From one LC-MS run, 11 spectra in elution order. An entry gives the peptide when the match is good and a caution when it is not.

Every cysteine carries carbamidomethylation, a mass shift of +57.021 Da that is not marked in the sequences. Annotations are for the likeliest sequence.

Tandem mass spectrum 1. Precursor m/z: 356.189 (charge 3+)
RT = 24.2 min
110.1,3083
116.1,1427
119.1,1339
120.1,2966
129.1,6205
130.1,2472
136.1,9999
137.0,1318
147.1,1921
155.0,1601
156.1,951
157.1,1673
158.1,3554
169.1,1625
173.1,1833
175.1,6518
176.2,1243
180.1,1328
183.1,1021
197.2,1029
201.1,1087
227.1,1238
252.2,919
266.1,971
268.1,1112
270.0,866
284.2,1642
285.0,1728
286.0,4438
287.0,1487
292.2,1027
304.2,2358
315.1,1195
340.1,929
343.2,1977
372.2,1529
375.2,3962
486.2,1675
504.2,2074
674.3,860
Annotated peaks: Imm-Y = 136.1, y1-H2O = 157.1, y1-NH3 = 158.1, y1 = 175.1, b3(2+) = 197.2, b2 = 292.2, y2 = 304.2, y3 = 375.2, y4 = 504.2, y6 = 674.3
ID: YKTGLEAER
Est. probability: 0.99
Calculated mass: 1065.5455 Da
Bonds covered: 6 of 8
Protein's organism: Escherichia coli

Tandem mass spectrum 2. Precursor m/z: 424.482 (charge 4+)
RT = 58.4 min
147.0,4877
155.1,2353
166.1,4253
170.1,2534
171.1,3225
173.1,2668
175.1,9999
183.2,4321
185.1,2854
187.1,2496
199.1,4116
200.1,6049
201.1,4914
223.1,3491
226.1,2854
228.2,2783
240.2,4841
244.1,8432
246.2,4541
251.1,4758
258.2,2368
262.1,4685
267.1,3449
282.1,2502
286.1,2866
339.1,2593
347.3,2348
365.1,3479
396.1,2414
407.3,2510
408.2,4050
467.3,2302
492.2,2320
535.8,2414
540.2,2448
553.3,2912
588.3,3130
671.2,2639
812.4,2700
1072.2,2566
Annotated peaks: y1 = 147.0, b2 = 171.1, a3 or y2-NH3 = 258.2, b3 = 286.1, y9(2+) = 467.3, y10(2+) = 535.8
ID: LGDLLIHEGSAKDAQK
Est. probability: 0.90
Calculated mass: 1693.8999 Da
Bonds covered: 5 of 15
Protein's organism: Escherichia coli

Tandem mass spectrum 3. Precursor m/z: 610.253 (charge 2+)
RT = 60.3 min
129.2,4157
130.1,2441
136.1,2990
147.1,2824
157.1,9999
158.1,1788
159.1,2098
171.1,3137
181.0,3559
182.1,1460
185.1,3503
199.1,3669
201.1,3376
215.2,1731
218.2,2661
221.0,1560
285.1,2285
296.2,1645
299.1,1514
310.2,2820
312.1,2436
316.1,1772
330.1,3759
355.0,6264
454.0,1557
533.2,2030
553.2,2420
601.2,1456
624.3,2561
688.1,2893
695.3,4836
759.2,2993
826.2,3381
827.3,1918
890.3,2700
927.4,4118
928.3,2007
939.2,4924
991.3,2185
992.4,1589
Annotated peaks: Imm-Y = 136.1, y1 = 147.1, a2 = 201.1, y2 = 310.2, b3-H2O = 312.1, b3 = 330.1, precursor-H2O(2+) = 601.2, y5 = 688.1, y6 = 759.2, y7 = 890.3, y8 = 991.3, y8 isotope = 992.4
ID: MPTMAAM[Oxidation]CYK
Est. probability: 0.95
Calculated mass: 1218.4905 Da
Bonds covered: 6 of 9
Protein's organism: Escherichia coli

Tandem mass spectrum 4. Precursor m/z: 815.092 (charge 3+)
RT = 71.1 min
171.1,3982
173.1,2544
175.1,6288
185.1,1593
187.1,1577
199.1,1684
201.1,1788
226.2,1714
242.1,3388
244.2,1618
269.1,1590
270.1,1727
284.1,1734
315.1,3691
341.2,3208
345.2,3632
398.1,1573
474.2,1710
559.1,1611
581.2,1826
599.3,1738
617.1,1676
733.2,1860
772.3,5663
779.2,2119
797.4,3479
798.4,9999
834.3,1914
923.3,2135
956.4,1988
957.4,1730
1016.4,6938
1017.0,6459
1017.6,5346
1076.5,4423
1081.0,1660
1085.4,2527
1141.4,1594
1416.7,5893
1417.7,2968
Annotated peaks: b2 = 171.1, y1 = 175.1, b3 = 284.1, y8(2+) = 474.2, y6 = 733.2, y7 = 834.3, y16(2+) = 923.3, y18(2+) = 1016.4, y9 = 1076.5, y19(2+) = 1081.0, y12 = 1416.7, y12 isotope = 1417.7
ID: AVIKGETATRPQDEITVQMAER
Est. probability: 0.90
Calculated mass: 2442.2537 Da
Bonds covered: 10 of 21
Protein's organism: Escherichia coli

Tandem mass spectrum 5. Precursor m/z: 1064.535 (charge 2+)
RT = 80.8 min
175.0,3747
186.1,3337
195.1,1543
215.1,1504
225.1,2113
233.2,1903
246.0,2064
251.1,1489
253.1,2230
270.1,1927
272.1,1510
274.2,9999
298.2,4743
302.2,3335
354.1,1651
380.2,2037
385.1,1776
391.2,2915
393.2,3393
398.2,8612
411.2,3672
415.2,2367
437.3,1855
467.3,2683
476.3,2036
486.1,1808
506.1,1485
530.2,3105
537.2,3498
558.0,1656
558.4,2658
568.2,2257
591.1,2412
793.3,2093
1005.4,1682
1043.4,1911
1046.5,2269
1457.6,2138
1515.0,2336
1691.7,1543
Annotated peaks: a2 = 233.2, b3-H2O = 380.2, b3 = 398.2, a4 = 530.2, b4 = 558.4, y9 = 1005.4, y13 = 1457.6
ID: FLHCLPAFHDDQTTLGKK
Est. probability: 0.60

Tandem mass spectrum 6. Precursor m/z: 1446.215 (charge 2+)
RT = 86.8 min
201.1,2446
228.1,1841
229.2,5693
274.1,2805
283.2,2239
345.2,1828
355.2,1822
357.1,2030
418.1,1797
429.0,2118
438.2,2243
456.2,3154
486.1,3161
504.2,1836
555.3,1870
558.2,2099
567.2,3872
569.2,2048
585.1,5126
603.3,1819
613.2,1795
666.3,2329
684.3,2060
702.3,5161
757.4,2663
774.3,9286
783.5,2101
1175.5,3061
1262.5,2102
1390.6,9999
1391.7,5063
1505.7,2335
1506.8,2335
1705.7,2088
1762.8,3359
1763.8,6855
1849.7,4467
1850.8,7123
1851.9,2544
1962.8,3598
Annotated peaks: a2 or y2-NH3 = 201.1, b2 = 229.2, y4 = 418.1, b6-H2O = 585.1, b6 = 603.3, b7-H2O = 684.3, b7 = 702.3, y7-NH3 = 757.4, y7 = 774.3, y11 = 1175.5, y13 = 1390.6, y13 isotope = 1391.7, y14 = 1505.7, y14 isotope = 1506.8, y16 = 1705.7, y17 = 1762.8, y18 = 1849.7, y19 = 1962.8
ID: VETTDGVVQLSGTVDSQAQSDRAESIAK
Est. probability: 0.90
Calculated mass: 2890.4156 Da
Bonds covered: 12 of 27
Protein's organism: Escherichia coli

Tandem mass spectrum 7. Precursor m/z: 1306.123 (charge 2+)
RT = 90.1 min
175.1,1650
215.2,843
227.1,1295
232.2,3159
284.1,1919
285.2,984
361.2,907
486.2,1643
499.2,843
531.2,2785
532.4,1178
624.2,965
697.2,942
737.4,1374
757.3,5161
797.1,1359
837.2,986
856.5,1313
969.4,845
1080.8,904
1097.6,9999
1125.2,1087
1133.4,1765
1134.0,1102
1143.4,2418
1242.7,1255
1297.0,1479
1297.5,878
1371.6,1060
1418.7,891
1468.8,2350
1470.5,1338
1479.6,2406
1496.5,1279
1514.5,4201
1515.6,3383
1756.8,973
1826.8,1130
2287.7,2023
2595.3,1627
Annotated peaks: y1 = 175.1, y2-NH3 = 215.2, y2 or b3 = 232.2, y3 = 361.2, b5-NH3 = 486.2, y5 = 531.2, y5 isotope = 532.4, y7 = 757.3, y8 = 856.5, y9 = 969.4, y10 = 1097.6, y20(2+) = 1133.4, b10 = 1143.4, precursor-H2O(2+) = 1297.0, a13 = 1371.6, y14 = 1468.8, b14-H2O = 1496.5, b14 = 1514.5, b14 isotope = 1515.6, a17 = 1826.8
ID: GSSDRYFQSDNAADKLVPEGIEGR
Est. probability: 0.90
Calculated mass: 2610.2310 Da
Bonds covered: 9 of 23
Protein's organism: Escherichia coli

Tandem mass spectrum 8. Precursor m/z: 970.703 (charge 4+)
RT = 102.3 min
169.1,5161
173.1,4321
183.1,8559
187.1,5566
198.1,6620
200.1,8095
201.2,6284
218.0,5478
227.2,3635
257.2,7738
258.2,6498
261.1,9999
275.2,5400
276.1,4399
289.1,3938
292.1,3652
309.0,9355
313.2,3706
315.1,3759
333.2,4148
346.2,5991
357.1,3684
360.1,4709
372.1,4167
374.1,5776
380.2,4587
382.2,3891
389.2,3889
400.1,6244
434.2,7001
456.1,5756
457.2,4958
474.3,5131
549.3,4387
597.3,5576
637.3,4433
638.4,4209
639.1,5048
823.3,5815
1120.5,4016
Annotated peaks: a2 = 173.1, y2-H2O = 257.2, y2 = 275.2, y3 = 346.2, y4 = 474.3, y5 = 637.3, y7 = 823.3
ID: EAGCAQLFNCPVTAIRHDDDGVTIETADGEYQAKK
Est. probability: 0.60

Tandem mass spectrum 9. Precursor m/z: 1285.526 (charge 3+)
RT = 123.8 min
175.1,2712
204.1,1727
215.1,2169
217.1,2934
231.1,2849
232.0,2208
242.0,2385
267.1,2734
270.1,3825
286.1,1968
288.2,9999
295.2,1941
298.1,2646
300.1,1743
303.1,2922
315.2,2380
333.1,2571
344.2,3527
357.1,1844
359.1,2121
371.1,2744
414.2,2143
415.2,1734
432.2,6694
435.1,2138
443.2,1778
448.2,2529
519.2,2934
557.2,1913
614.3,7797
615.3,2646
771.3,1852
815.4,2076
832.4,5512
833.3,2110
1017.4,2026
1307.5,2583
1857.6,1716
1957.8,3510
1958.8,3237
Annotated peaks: b2 = 215.1, a3 = 288.2, b3-H2O = 298.1, y3-H2O = 414.2, y3 = 432.2, a4 or b8(2+) = 448.2, a5 = 519.2, y7-NH3 = 815.4, y7 = 832.4, y7 isotope = 833.3, y9 = 1017.4, y16 = 1957.8, y16 isotope = 1958.8
ID: VDTCAAEFATDTAYMYSTYEEECEANPSTDREK
Est. probability: 0.60

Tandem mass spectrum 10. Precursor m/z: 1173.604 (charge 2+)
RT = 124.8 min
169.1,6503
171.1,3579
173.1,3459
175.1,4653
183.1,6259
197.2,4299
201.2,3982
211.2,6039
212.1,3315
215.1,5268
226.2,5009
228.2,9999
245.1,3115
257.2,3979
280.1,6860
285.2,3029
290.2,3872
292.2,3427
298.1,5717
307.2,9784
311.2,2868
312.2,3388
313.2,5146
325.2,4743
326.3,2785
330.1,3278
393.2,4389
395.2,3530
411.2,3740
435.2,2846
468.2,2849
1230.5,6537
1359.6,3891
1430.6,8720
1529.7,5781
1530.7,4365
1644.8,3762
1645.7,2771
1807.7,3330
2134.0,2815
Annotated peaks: y1 = 175.1, b2 = 226.2, b3-H2O = 307.2, b3 = 325.2, y11 = 1230.5, y12 = 1359.6, y13 = 1430.6, y14 = 1529.7, y14 isotope = 1530.7, y15 = 1644.8, y15 isotope = 1645.7, y16 = 1807.7
ID: KPVTLYDVAEYAGVSYQTVSR
Est. probability: 0.90
Calculated mass: 2345.1903 Da
Bonds covered: 9 of 20

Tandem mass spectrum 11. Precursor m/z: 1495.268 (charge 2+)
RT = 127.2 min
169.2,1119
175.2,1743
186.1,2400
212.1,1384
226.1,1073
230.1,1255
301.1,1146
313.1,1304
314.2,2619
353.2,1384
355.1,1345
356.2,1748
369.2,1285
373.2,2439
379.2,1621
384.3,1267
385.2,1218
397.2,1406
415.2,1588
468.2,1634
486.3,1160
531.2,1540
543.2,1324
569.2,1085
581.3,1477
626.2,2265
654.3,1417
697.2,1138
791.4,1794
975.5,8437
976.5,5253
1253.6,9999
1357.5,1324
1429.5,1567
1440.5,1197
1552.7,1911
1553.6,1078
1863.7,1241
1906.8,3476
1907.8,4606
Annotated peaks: y1 = 175.2, b3 = 186.1, b4 = 314.2, y3-H2O = 355.1, y3-NH3 = 356.2, y3 = 373.2, b5-H2O = 397.2, b5 = 415.2, y5 = 531.2, b6 = 543.2, b7-H2O = 626.2, b8-H2O = 697.2, y7 = 791.4, y9 = 975.5, y9 isotope = 976.5, y11 = 1253.6, y14 = 1552.7, y14 isotope = 1553.6, y17 = 1906.8, y17 isotope = 1907.8
ID: AGGKTQTAPVATPQELADYDAIIFGTPTR
Est. probability: 0.90
Calculated mass: 2988.5193 Da
Bonds covered: 12 of 28
Protein's organism: Escherichia coli

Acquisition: The sample comes from Escherichia coli. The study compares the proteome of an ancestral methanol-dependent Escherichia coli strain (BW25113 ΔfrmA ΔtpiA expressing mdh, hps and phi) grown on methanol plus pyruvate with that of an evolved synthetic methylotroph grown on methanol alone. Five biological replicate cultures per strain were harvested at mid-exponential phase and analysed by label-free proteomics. Experimental condition: material: cells. Digestion protease: trypsin. Instrument: Orbitrap Fusion Lumos. Fragment m/z values are accurate only to about 0.5.